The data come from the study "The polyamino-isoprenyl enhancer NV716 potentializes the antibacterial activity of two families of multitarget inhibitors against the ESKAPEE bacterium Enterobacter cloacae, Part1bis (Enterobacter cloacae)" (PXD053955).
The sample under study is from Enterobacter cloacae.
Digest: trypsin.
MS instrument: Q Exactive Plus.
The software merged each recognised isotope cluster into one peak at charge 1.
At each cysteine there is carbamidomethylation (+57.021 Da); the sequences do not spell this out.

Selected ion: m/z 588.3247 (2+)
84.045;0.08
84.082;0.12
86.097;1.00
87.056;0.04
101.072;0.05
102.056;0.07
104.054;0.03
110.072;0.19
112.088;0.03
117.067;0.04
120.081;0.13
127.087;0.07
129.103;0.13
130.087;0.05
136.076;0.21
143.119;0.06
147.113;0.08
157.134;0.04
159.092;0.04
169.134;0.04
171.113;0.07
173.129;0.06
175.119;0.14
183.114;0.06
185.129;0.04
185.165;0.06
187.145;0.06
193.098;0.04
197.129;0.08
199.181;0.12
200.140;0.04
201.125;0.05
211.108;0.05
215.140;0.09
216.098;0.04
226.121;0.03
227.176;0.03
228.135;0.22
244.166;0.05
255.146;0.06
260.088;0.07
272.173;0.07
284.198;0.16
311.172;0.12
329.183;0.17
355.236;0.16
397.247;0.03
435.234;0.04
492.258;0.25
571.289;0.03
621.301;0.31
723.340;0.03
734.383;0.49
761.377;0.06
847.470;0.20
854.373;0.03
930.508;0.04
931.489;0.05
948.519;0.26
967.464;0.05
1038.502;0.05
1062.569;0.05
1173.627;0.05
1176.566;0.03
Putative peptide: LNTLLEGYPR (near certain, 99%)
Modified residues: none | Elemental formula: C53H86N14O16 | Intensity explained: 66% | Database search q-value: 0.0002 | Organism: Enterobacter cloacae | Order taken from the database: none
Marked peaks: [(84.05, "imm. E-18"), (86.10, "imm. L/I"), (87.06, "imm. N"), (102.06, "imm. E"), (112.09, "imm. R-17"), (136.08, "imm. Y"), (175.12, "y1"), (187.15, "internal TL-28"), (197.13, "internal TL-18"), (199.18, "internal LL-28"), (200.14, "a2"), (211.11, "b2-17"), (215.14, "internal TL"), (216.10, "internal NT"), (227.18, "internal LL"), (228.14, "b2"), (255.15, "y2-17"), (272.17, "y2"), (311.17, "b3-18"), (329.18, "b3"), (435.23, "y3"), (492.26, "y4"), (621.30, "y5"), (734.38, "y6"), (847.47, "y7"), (930.51, "y8-18"), (931.49, "y8-17"), (948.52, "y8"), (1062.57, "y9")]